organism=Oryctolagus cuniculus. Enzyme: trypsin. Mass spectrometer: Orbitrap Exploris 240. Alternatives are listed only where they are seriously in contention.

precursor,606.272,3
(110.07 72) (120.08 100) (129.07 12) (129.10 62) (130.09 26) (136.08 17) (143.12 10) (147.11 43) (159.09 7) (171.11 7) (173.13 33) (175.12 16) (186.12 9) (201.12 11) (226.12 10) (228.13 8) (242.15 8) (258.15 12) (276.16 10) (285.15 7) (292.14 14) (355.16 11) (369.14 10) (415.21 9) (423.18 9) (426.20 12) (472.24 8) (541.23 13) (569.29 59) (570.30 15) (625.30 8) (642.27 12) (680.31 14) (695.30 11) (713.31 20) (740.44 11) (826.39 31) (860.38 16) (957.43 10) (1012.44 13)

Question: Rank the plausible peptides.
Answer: {"TPQEADAFMGAEPGHMK": "firm"}

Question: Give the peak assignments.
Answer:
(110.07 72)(immonium H) (120.08 100)(immonium F) (129.07 12)(int. GA) (129.10 62)(y(1)-H2O) (130.09 26)(y(1)-NH3) (136.08 17)(?) (143.12 10)(?) (147.11 43)(y(1)) (159.09 7)(?) (171.11 7)(a(2)) (173.13 33)(?) (175.12 16)(?) (186.12 9)(?) (201.12 11)(?) (226.12 10)(int. PQ) (228.13 8)(?) (242.15 8)(?) (258.15 12)(?) (276.16 10)(?) (285.15 7)(y(5)²⁺) (292.14 14)(int. PGH) (355.16 11)(int. PQE) (369.14 10)(?) (415.21 9)(y(3)) (423.18 9)(int. PGHM) (426.20 12)(int. PQEA) (472.24 8)(y(4)) (541.23 13)(int. PQEAD) (569.29 59)(y(5)) (570.30 15)(?) (625.30 8)(?) (642.27 12)(b(6)) (680.31 14)(?) (695.30 11)(b(7)-H2O) (713.31 20)(b(7)) (740.44 11)(?) (826.39 31)(y(8)) (860.38 16)(b(8)) (957.43 10)(y(9)) (1012.44 13)(?)

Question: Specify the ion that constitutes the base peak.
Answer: The peak at m/z 120.08 is the ion immonium F, which here means the immonium ion of phenylalanine.

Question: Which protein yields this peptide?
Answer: Microtubule-associated protein (MAP2, A0A5F9CBQ4), residues 1091 to 1107.